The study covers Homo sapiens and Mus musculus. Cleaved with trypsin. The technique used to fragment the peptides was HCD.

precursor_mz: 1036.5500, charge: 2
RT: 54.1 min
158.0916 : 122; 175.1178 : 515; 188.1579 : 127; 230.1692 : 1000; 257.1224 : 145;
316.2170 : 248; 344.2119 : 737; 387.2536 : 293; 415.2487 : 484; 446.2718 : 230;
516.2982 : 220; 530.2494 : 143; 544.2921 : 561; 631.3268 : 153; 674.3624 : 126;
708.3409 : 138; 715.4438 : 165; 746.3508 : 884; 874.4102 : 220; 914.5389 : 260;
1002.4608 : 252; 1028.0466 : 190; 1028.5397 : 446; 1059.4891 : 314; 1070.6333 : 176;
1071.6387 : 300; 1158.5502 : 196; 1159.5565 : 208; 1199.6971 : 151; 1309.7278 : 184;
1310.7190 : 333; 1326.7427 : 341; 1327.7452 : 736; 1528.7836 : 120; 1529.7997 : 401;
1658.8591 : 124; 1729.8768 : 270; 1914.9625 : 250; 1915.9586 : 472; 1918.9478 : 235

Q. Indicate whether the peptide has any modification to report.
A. Yes, a TMT 6/10/11-plex tag on the N-terminus.

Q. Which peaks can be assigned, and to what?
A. {"y1": 175.1178, "y4": 446.2718, "y7": 715.4438, "y9": 914.5389, "y11": 1070.6333, "y13": 1326.7427, "y15": 1528.7836, "b1": 344.2119, "b2": 415.2487, "b3": 544.2921, "b4": 631.3268, "b5": 746.3508, "b6": 874.4102, "b7": 1002.4608, "b8": 1059.4891, "b9": 1158.5502, "y1-NH3": 158.0916, "y13-NH3": 1309.7278, "a1": 316.2170, "a2": 387.2536, "a3": 516.2982, "parent-NH3²⁺": 1028.0466, "QQ internal": 257.1224, "tag ion": 230.1692, "parent-NH3²⁺ 13C": 1028.5397, "b9 13C": 1159.5565}

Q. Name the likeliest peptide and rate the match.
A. (+229.16)-NAESDQQGVAQGIVTGIR (confidence 0.99)

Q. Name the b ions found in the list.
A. b1, b2, b3, b4, b5, b6, b7, b8 and b9.

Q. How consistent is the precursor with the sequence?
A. The deviation from the calculated m/z of 1036.5503 is -0.3 ppm.